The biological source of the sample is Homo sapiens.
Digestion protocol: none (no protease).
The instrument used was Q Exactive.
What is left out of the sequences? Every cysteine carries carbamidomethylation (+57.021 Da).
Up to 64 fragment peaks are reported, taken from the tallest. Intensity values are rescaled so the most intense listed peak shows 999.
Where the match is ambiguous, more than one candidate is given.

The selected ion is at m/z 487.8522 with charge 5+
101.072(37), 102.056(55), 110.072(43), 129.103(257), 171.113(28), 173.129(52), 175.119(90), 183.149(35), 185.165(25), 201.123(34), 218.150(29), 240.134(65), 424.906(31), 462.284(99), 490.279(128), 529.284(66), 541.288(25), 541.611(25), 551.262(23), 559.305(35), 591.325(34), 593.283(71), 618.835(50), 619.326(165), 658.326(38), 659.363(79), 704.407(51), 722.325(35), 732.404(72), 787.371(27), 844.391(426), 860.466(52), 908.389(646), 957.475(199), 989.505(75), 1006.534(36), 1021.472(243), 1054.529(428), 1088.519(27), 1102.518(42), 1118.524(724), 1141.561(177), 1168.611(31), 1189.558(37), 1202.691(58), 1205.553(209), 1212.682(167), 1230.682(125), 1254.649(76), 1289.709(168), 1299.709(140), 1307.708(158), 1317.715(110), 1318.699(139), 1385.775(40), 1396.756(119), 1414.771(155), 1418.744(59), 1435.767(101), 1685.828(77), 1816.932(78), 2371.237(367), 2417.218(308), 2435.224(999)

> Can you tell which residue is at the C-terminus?
Residue: arginine (R).

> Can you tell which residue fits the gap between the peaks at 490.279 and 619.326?
The step is 129.047; glutamate (E) has residue mass 129.043 and matches it.

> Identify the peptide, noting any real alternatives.
[Gln->pyro-Glu]-QKLHELQEKLSPLGEEM[Oxidation]RDR
Conf.: 0.99
Other contenders: none found

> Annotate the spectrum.
mz,ion
101.072,Imm-Q
102.056,Imm-E
110.072,Imm-H
171.113,int(LG)
173.129,int(LS-CO)
175.119,y1
201.123,int(LS)
240.134,b2
462.284,a4
490.279,b4
529.284,y4-CH4SO
559.305,b9++
591.325,a5
593.283,y4
619.326,b5
658.326,y5-CH4SO
659.363,b11++
704.407,a6
722.325,y5
732.404,b6
787.371,y6-CH4SO
844.391,y7-CH4SO
860.466,b7
908.389,y7
957.475,y8-CH4SO
989.505,b8
1021.472,y8
1054.529,y9-CH4SO
1118.524,y9
1141.561,y10-CH4SO
1202.691,a10
1205.553,y10
1212.682,b10-H2O
1230.682,b10
1254.649,y11-CH4SO
1299.709,b11-H2O
1317.715,b11
1396.756,b12-H2O
1414.771,b12
1685.828,y14-H2O
1816.932,y15
2435.224,precursor